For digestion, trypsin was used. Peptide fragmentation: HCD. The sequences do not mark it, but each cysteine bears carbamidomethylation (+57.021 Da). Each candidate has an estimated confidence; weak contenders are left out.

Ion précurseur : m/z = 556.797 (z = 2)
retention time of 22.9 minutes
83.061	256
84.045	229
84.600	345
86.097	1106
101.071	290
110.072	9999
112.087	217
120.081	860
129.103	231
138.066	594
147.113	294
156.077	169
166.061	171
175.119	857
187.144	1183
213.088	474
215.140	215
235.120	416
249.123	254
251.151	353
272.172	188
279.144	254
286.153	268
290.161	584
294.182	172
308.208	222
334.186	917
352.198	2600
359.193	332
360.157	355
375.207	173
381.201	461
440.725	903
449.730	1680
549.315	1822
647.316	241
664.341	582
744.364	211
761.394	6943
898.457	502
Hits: {"TLHPDFVQR": 0.99}
Chemical formula: C50H77N15O14
Intensity explained: 89%
Cleavages seen: 5 of 8
Neutral mass: 1111.579 Da
Residues whose order the peaks leave open: T1-L2, F6-Q8
Annotation: 84.045 immonium Q-NH3, 86.097 immonium L/I, 101.071 immonium Q, 110.072 immonium H, 112.087 immonium R-NH3, 120.081 immonium F, 175.119 y1, 187.144 a2, 213.088 int(PD), 215.140 b2, 235.120 int(HP), 251.151 int(LH), 286.153 y2-NH3, 334.186 b3-H2O, 352.198 b3, 360.157 int(PDF), 381.201 y6^2, 440.725 y7-H2O^2, 449.730 y7^2, 549.315 y4, 647.316 y5-NH3, 664.341 y5, 744.364 y6-NH3, 761.394 y6, 898.457 y7